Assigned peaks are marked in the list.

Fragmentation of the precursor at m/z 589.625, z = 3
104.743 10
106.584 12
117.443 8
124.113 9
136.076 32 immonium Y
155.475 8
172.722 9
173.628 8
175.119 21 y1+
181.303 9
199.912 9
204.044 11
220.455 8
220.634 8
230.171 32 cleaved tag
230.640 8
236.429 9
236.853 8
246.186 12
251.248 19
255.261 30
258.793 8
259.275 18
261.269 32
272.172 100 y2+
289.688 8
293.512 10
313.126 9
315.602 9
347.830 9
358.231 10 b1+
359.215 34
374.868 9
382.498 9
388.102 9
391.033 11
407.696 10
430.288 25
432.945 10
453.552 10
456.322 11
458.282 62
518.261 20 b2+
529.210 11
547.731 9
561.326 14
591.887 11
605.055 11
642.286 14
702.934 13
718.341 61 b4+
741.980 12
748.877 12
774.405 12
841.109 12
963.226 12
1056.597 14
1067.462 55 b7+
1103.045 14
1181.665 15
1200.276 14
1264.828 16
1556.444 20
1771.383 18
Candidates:
  [TMT6plex]-QC[Carbamidomethyl]AEAYDILSDPR, 98%
Modifications: a TMT 6/10/11-plex tag on the N-terminus and carbamidomethylation on C2; Cleavages seen: 6 of 12; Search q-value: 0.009; Species: Mytilus galloprovincialis; Precursor neutral mass: 1765.853 Da

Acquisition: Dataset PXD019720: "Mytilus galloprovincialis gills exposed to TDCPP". The analysed material came from Mytilus galloprovincialis. The sample: run type: fraction series; material: gills; mixed conditions: control, solvent control (acetone) and TDCPP 10 µg/L at 7 and 28 days; extract: high pH reversed-phase peptide fraction; fraction: fraction 2. The peptides come from proteins digested with trypsin. Analysis was carried out on LTQ Orbitrap Elite.